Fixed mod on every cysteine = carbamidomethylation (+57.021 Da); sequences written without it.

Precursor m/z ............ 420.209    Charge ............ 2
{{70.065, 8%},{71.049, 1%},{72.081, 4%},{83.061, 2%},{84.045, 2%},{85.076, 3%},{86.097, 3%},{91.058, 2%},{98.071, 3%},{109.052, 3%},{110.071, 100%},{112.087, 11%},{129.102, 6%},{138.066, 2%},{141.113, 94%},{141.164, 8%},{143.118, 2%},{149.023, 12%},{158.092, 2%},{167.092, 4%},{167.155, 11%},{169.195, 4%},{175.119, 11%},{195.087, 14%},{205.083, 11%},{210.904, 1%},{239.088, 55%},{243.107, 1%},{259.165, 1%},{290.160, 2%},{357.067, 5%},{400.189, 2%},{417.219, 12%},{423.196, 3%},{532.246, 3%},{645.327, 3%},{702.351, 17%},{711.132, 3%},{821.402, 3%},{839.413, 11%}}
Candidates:
* HGLDNQR: 99%
Elemental formula: C33H54N14O12 | Monoisotopic mass: 838.4046 Da | Share of listed intensity explained: 45% | Backbone bonds with an ion: 5 of 6 | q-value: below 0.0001 | Organism: Schistosoma mansoni | Neutral mass: 838.403 Da
Fragment matches: 110.071 [immonium H] | 702.351 [y6] | 195.087 [b2] | 417.219 [y3] | 112.087 [immonium R-NH3] | 175.119 [y1] | 839.413 [prec] | 167.092 [a2] | 86.097 [immonium L/I] | 532.246 [y4] | 645.327 [y5] | 423.196 [b4] | 290.160 [b3-H2O] | 158.092 [y1-NH3] | 84.045 [immonium Q-NH3] | 400.189 [y3-NH3]

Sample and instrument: The biological material was derived from Schistosoma mansoni. Proteins were proteolysed with trypsin.